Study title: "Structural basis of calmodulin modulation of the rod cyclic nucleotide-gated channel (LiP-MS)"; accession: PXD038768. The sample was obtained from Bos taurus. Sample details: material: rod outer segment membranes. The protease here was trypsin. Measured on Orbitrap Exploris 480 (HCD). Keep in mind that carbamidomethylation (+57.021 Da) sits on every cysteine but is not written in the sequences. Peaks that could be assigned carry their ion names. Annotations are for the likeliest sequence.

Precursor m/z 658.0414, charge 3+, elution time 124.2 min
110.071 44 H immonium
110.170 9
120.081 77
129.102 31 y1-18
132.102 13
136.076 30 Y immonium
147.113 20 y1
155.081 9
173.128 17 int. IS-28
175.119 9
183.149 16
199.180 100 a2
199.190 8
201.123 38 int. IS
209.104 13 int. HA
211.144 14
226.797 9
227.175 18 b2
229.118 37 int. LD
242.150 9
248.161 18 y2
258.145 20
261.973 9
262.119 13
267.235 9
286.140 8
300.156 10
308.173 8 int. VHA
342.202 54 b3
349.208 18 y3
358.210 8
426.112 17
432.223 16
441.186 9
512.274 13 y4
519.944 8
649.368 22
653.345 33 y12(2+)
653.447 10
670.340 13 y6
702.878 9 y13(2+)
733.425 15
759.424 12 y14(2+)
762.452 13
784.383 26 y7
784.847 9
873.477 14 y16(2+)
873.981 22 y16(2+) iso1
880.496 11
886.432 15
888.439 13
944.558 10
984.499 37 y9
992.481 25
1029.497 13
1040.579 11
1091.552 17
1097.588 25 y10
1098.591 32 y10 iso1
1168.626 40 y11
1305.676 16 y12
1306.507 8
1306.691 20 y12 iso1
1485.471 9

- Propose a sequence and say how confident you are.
  ILDILVHAISINSAYTTK, confident, 99%

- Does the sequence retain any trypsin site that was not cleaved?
  No missed sites.